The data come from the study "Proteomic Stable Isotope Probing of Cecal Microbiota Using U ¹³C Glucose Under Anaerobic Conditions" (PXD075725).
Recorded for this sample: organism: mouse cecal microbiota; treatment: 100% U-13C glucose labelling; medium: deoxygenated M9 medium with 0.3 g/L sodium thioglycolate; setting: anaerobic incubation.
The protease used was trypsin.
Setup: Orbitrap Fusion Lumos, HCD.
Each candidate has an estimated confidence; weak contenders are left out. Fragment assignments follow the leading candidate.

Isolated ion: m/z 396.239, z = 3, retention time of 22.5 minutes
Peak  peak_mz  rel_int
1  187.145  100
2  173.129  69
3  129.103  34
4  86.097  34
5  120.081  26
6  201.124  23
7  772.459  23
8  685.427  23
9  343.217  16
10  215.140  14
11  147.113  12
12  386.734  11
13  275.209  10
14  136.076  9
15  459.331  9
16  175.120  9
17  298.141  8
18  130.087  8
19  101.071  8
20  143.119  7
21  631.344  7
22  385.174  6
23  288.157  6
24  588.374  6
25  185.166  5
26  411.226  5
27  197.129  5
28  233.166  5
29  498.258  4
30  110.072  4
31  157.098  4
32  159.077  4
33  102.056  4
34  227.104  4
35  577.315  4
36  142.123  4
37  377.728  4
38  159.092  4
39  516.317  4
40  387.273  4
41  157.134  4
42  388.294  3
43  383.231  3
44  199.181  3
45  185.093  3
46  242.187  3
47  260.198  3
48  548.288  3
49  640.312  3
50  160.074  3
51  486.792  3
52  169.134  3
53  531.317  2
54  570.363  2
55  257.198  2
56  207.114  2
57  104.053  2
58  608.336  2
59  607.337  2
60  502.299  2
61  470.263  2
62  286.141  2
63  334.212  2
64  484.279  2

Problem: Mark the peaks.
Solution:
147.113: y1
275.209: y2
388.294: y3
459.331: y4
588.374: y5
685.427: y6
343.217: y6^2+
772.459: y7
386.734: y7^2+
486.792: y9^2+
215.140: b2
129.103: y1-H2O
130.087: y1-NH3
257.198: y2-H2O
570.363: y5-H2O
334.212: y6-H2O^2+
377.728: y7-H2O^2+
197.129: b2-H2O
484.279: b5-H2O
187.145: a2
157.098: internal SP-CO
173.129: internal LS-CO
185.093: internal SP
201.124: internal LS
227.104: internal PE
242.187: internal IK
288.157: internal SLS
298.141: internal PEA
385.174: internal SPEA
411.226: internal PEAI
86.097: imm(L/I)
102.056: imm(E)

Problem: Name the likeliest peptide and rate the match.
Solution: TLSLSPEAIKK (very high, 99%)

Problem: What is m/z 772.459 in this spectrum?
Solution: At m/z 772.459: y7, corresponding to the last 7 residues (SPEAIKK), charge 1+.

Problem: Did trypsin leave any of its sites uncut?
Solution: 1 in total, after K10.

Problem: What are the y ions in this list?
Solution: y1, y2, y3, y4, y5, y6, y7 and y9.